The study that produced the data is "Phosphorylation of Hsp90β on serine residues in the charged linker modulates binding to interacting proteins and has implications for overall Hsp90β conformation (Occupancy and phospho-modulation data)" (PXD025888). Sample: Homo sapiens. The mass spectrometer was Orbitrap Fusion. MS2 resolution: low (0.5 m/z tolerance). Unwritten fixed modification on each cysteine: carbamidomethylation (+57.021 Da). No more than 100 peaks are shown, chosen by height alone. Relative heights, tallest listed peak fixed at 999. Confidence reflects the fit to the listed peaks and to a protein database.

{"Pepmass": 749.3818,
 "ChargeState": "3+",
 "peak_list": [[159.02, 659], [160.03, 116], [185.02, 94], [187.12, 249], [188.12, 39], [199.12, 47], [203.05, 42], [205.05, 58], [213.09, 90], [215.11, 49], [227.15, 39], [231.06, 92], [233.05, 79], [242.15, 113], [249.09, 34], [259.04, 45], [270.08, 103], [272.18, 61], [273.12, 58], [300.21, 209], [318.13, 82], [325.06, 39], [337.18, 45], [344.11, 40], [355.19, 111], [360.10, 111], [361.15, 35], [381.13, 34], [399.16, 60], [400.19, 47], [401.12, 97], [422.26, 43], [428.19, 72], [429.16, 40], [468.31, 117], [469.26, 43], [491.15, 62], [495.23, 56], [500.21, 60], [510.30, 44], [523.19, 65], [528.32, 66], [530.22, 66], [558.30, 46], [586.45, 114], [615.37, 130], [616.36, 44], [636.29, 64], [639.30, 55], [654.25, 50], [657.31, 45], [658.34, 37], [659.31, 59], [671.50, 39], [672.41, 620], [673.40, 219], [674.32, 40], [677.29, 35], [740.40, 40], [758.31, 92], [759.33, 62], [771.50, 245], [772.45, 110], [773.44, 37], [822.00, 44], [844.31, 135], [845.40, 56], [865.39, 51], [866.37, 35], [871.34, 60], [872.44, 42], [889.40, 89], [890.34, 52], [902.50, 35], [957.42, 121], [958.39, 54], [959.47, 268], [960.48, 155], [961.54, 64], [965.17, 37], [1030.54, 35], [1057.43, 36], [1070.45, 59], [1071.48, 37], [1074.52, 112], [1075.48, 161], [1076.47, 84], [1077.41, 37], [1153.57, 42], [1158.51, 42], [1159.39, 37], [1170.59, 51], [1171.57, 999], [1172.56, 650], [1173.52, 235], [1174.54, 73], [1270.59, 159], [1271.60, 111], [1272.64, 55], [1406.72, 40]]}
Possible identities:
- SVMTEEYK(+8)VPDGMVGFIIGR(+10) | 99%
Mods: a heavy SILAC label on K8 and a heavy SILAC label on R20 | Bond coverage: 16 of 19 | Source protein: Far upstream element-binding protein 1 (FUBP1, Q96AE4) | Protein's organism: Homo sapiens | Residues whose order the peaks leave open: S1-V2, T4-E6
Peak labels: {"185.02": "y1", "242.15": "y2", "355.19": "y3", "468.31": "y4", "615.37": "y5", "672.41": "y6", "771.50": "y7", "902.50": "y8", "959.47": "y9", "1074.52": "y10", "1171.57": "y11", "586.45": "y11²⁺", "1270.59": "y12", "1406.72": "y13", "965.17": "y17²⁺", "1030.54": "y18²⁺", "187.12": "b2", "318.13": "b3", "677.29": "b6", "1075.48": "b9", "1153.57": "y11-H2O", "300.21": "b3-H2O", "401.12": "b4-H2O", "530.22": "b5-H2O", "659.31": "b6-H2O", "159.02": "a2", "469.26": "y4 M+1", "616.36": "y5 M+1", "673.40": "y6 M+1", "772.45": "y7 M+1", "960.48": "y9 M+1", "1076.47": "b9 M+1", "1271.60": "y12 M+1"}